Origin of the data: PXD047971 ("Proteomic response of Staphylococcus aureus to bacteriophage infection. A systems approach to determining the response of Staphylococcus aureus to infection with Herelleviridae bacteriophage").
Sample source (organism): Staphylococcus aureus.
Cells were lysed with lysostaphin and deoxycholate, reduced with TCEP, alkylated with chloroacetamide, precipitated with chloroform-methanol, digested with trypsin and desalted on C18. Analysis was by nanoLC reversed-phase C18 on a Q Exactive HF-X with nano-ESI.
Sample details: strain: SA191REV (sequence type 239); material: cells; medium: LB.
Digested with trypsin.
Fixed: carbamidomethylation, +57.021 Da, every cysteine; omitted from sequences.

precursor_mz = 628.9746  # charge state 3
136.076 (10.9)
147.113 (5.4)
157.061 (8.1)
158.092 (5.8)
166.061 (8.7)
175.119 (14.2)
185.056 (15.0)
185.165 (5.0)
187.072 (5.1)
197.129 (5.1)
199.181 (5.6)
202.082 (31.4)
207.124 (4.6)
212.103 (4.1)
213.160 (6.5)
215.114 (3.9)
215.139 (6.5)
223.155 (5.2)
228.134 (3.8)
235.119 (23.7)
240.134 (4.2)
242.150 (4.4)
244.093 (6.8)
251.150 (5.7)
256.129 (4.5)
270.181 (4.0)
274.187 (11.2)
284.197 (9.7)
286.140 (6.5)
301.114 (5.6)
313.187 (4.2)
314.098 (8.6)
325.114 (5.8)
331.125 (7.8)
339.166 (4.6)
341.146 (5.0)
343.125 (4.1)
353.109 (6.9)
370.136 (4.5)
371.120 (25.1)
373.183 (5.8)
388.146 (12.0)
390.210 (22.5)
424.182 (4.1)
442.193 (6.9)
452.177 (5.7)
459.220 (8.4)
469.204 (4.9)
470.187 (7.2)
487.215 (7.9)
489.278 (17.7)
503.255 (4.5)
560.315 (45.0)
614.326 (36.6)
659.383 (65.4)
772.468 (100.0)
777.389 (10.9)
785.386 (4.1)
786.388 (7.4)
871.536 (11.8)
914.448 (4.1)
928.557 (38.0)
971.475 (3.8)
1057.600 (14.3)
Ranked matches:
* PHLQAYFNHYPNEVR [85%]
* anything else [15%]
Molecular formula: C87H121N25O23
Theoretical neutral mass: 1883.9067 Da
Explained intensity: 16%
Bond coverage: 6 of 14
Neutral mass: 1883.902 Da
Order not fixed by the main ion series: P1-H2, L3-N8, P11-E13
Ions assigned:
175.119 y1
274.187 y2
614.326 y5
777.389 y6
914.448 y7
235.119 b2
971.475 b8
158.092 y1-NH3
207.124 a2
136.076 immonium Y